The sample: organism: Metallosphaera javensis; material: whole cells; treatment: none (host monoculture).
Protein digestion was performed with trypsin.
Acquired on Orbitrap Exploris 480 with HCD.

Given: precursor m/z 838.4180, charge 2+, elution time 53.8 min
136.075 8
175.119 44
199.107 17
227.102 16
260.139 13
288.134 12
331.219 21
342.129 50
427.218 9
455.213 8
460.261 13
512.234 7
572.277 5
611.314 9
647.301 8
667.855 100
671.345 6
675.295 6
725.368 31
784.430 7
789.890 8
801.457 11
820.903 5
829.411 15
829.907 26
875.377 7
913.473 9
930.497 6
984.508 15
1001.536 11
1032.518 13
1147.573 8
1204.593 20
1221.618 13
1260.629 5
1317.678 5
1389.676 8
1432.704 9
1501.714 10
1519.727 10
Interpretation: PEDLGYAELVEERR (firm)
PTMs: none | Elemental formula: C72H114N20O26 | Precursor error: +0.1 ppm | Intensity explained: 89% | Cleavages seen: 11 of 13 | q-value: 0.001 | Precursor neutral mass: 1674.821 Da | Order not shown by the fragments: L9-E11
Identified fragments:
m/z 175.119: y1
m/z 331.219: y2
m/z 460.261: y3
m/z 801.457: y6
m/z 930.497: y7
m/z 1001.536: y8
m/z 1221.618: y10
m/z 611.314: y10^2+
m/z 667.855: y11^2+
m/z 725.368: y12^2+
m/z 789.890: y13^2+
m/z 227.102: b2
m/z 342.129: b3
m/z 455.213: b4
m/z 512.234: b5
m/z 675.295: b6
m/z 875.377: b8
m/z 1501.714: b13
m/z 572.277: y4-NH3
m/z 671.345: y5-NH3
m/z 784.430: y6-NH3
m/z 913.473: y7-NH3
m/z 984.508: y8-NH3
m/z 1147.573: y9-NH3
m/z 1204.593: y10-NH3
m/z 1317.678: y11-NH3
m/z 1432.704: y12-NH3
m/z 199.107: a2
m/z 427.218: a4
m/z 647.301: a6
m/z 829.411: precursor-H2O^2+
m/z 829.907: precursor-NH3^2+
m/z 136.075: imm Y